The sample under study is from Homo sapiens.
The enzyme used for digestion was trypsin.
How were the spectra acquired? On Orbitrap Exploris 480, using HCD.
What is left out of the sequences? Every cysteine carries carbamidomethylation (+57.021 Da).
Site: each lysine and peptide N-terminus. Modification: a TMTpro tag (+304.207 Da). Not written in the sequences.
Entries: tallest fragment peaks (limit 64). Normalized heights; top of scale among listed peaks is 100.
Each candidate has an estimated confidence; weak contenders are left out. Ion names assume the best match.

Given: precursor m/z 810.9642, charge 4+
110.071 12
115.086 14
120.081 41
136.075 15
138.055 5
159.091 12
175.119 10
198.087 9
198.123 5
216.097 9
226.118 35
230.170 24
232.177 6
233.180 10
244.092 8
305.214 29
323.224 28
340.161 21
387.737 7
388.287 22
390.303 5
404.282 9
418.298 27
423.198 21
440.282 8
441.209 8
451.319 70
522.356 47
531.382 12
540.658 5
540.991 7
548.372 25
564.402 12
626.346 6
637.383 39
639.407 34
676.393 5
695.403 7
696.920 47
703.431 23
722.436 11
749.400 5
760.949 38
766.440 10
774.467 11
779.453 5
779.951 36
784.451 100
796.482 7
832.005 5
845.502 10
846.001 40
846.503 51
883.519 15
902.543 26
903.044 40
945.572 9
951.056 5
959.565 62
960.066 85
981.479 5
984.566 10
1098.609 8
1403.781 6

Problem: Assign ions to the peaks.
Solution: {"y1 +K": 451.319, "y2 +A": 522.356, "y3 +D": 637.383, "y4 +F": 784.451, "y5 +V": 883.519, "y6 +T": 984.566, "y7 +N": 1098.609, "b1 +L": 418.298, "b2 +I": 531.382, "b4 +GD": 703.431, "b5 +A": 774.467, "b6 +A": 845.502, "b7^2 +K": 639.407, "b8^2 +N(deam)": 696.920, "b9^2 +Q": 760.949, "b11^2 +VA": 846.001, "b12^2 +L": 902.543, "b13^2 +N": 959.565, "y4-H2O": 766.440, "b13-NH3^2": 951.056, "a1": 390.303, "internal NT-H2O": 198.087, "internal PQ-CO": 198.123, "internal NT": 216.097, "internal PQ": 226.118, "internal N(deam)Q": 244.092, "internal NPQ": 340.161, "internal PQNT": 441.209, "internal KN(deam)Q": 676.393, "imm F": 120.081, "whole tag": 305.214, "b11^2+i": 846.503, "b12^2+i": 903.044, "b13^2+i": 960.066}

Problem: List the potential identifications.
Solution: LIGDAAKN(deam)QVALNPQNTVFDAK [fairly confident, 95%]